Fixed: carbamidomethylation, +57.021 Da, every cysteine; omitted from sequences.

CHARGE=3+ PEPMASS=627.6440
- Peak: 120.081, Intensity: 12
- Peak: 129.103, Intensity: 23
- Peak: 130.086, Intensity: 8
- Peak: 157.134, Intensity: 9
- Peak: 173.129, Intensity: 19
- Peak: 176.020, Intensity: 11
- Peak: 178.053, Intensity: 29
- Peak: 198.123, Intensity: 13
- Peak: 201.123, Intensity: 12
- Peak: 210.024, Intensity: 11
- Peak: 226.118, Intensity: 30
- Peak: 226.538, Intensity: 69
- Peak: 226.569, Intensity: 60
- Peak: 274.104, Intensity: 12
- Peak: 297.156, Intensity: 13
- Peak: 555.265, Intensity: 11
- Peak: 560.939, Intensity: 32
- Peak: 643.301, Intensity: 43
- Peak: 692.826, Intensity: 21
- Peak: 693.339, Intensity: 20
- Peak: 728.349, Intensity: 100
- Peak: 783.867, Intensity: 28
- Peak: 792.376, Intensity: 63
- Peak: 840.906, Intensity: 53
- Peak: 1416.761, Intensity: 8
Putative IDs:
1. ISPQAVTTYMEEEARR, probable, 90%
PTMs: none
Elemental formula: C79H129N23O28S
Mass error: +0.2 ppm
Cleavages seen: 5 of 15
Protein match: ABC transporter substrate-binding protein (CBS1_00235, A0ABX5QVM0)
Location: 234-249
Organism: Fervidobacterium changbaicum
Neutral mass: 1879.910 Da
Order not shown by the fragments: I1-S2, T7-R16
What each peak is:
728.349 y12++
792.376 y13++
840.906 y14++
643.301 y10++
560.939 y14+++
226.118 PQ internal
783.867 y13-NH3++
692.826 y11++
173.129 a2
297.156 PQA internal
198.123 PQ-CO internal
201.123 b2

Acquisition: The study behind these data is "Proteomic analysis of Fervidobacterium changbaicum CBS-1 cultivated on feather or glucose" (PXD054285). Species of origin: Fervidobacterium changbaicum. The sample: strain: CBS-1; genome: CP026721. Digestion protease: trypsin. Instrument: Orbitrap Exploris 480.